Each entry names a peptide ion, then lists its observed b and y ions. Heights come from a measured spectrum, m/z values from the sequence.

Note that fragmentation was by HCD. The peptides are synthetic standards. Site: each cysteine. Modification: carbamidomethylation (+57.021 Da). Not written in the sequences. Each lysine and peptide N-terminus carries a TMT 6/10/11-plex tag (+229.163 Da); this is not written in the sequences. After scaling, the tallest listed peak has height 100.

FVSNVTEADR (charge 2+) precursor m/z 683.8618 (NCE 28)
- 175.119;100 = y1
- 290.146;3 = y2
- 361.183;34 = y3
- 377.239;33 = b1
- 476.307;22 = b2
- 490.226;2 = y4
- 563.339;6 = b3
- 591.273;4 = y5
- 677.382;12 = b4
- 690.342;5 = y6
- 776.450;15 = b5
- 804.385;4 = y7
- 877.498;7 = b6
- 891.417;17 = y8
- 990.485;19 = y9
- 1006.541;20 = b7
- 1077.578;5 = b8
- 1192.605;40 = b9

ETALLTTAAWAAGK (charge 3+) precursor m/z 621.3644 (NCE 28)
- 376.276;20 = y1
- 381.229;6 = y5^2
- 433.297;91 = y2
- 504.334;100 = y3
- 575.371;69 = y4
- 644.382;37 = b4
- 757.466;17 = b5
- 761.451;31 = y5
- 832.488;9 = y6
- 858.513;11 = b6
- 959.561;6 = b7
- 1030.598;11 = b8
- 1101.635;49 = b9

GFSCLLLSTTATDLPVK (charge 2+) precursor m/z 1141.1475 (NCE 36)
- 287.192;4 = b1
- 376.276;50 = y1
- 434.260;11 = b2
- 521.292;11 = b3
- 572.397;97 = y3
- 681.323;37 = b4
- 685.481;74 = y4
- 794.407;64 = b5
- 800.508;14 = y5
- 901.556;11 = y6
- 907.491;100 = b6
- 972.593;10 = y7
- 1020.575;71 = b7
- 1073.640;13 = y8
- 1107.607;28 = b8
- 1174.688;12 = y9
- 1208.655;9 = b9
- 1261.720;30 = y10
- 1309.702;10 = b10
- 1374.804;19 = y11
- 1481.787;7 = b12
- 1487.888;7 = y12
- 1596.814;46 = b13
- 1600.972;4 = y13
- 1709.898;13 = b14

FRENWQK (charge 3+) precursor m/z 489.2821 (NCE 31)
- 252.671;2 = y2^2
- 267.173;9 = b2^2
- 331.695;10 = b3^2
- 345.710;5 = y3^2
- 376.276;100 = y1
- 377.239;3 = b1
- 388.716;19 = b4^2
- 481.756;10 = b5^2
- 504.334;64 = y2
- 545.304;7 = y6^2
- 545.785;19 = b6^2
- 690.414;17 = y3
- 776.425;5 = b4
- 804.457;10 = y4
- 933.499;3 = y5
- 962.505;3 = b5
- 1090.563;3 = b6

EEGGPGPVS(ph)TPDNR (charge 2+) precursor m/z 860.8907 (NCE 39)
- 175.119;43 = y1
- 289.162;100 = y2
- 359.213;23 = b1
- 488.255;24 = b2
- 501.242;15 = y4
- 545.277;13 = b3
- 602.289;36 = y5
- 699.351;5 = b5
- 756.373;32 = b6
- 952.494;9 = b8

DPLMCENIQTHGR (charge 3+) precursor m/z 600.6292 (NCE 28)
- 175.119;17 = y1
- 185.103;8 = y3^2
- 232.140;20 = y2
- 235.627;5 = y4^2
- 345.197;20 = b1
- 356.198;8 = y6^2
- 369.199;25 = y3
- 442.250;13 = b2
- 470.247;52 = y4
- 477.741;7 = y8^2
- 555.334;92 = b3
- 557.757;14 = y9^2
- 598.306;100 = y5
- 623.277;11 = y10^2
- 686.374;94 = b4
- 711.390;28 = y6
- 728.345;8 = y12^2
- 825.433;29 = y7
- 846.405;29 = b5
- 954.475;95 = y8
- 975.448;17 = b6
- 1089.491;30 = b7
- 1114.506;17 = y9
- 1202.575;7 = b8

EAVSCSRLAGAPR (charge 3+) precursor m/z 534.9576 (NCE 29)
- 175.119;33 = y1
- 272.172;12 = y2
- 292.679;1 = y6^2
- 343.209;5 = y3
- 359.213;18 = b1
- 370.730;4 = y7^2
- 400.230;37 = y4
- 414.246;10 = y8^2
- 430.250;26 = b2
- 471.267;58 = y5
- 494.261;4 = y9^2
- 510.261;27 = b7^2
- 529.318;45 = b3
- 537.777;7 = y10^2
- 566.803;5 = b8^2
- 584.352;51 = y6
- 587.311;10 = y11^2
- 602.321;8 = b9^2
- 616.350;26 = b4
- 622.830;50 = y12^2
- 630.832;42 = b10^2
- 666.351;100 = b11^2
- 714.877;30 = b12^2
- 776.381;15 = b5
- 863.413;7 = b6
- 1074.547;2 = y10

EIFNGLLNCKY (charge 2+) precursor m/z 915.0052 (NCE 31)
- 359.213;100 = b1
- 472.297;83 = b2
- 539.339;17 = y2
- 619.365;50 = b3
- 699.370;50 = y3
- 733.408;50 = b4
- 790.430;33 = b5
- 813.413;83 = y4
- 824.468;100 = b10^2
- 903.514;67 = b6
- 926.497;67 = y5
- 1016.598;50 = b7
- 1039.581;17 = y6
- 1096.602;50 = y7
- 1130.641;17 = b8
- 1210.645;50 = y8
- 1357.714;67 = y9
- 1470.798;33 = y10